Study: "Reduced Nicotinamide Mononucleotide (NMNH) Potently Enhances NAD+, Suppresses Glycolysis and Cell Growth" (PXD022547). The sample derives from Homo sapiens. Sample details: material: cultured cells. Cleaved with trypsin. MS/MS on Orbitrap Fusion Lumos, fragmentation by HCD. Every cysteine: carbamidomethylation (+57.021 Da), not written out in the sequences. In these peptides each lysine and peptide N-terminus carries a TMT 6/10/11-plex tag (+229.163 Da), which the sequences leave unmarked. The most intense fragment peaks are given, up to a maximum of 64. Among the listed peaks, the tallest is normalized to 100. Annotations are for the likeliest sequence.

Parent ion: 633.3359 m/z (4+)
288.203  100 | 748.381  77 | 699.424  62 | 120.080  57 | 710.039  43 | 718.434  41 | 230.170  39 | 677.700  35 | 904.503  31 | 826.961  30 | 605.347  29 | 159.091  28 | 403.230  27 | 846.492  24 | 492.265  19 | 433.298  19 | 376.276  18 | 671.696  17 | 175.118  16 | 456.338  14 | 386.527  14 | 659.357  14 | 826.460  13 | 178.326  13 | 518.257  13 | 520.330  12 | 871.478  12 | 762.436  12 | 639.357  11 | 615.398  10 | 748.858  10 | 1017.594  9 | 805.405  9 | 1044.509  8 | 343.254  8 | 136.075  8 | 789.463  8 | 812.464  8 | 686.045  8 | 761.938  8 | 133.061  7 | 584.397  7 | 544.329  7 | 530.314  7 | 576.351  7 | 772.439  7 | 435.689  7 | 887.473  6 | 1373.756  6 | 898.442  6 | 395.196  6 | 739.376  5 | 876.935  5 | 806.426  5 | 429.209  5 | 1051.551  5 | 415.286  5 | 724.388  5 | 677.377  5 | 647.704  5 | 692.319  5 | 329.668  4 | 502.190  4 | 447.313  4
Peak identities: 288.203 -> y2, 748.381 -> b16 3+, 120.080 -> imm F, 710.039 -> b15 3+, 718.434 -> b4, 230.170 -> tag ion, 605.347 -> b3, 159.091 -> imm W, 403.230 -> y3, 492.265 -> b2, 671.696 -> b14 3+, 175.118 -> y1, 386.527 -> y9 3+, 518.257 -> y4, 871.478 -> b12 2+, 748.858 -> y12-NH3 2+, 1017.594 -> b6, 805.405 -> y13-NH3 2+, 1373.756 -> b9, 898.442 -> y14-NH3 2+, 395.196 -> y6 2+, 692.319 -> y11-NH3 2+, 502.190 -> DRDN(deam) internal
Possible sequences:
#1 FDLLWLIQDRPDRDN(deam)DLR [very high]
Calculated monoisotopic mass: 2529.3179 Da
Error: -1.3 ppm
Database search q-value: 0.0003
Source protein: DNA replication licensing factor MCM7 (MCM7, P33993)
Species: Homo sapiens
Neutral mass: 2529.314 Da
Residues whose order the peaks leave open: F1-D2, W5-L6, I7-D9, R10-D12, R13-D14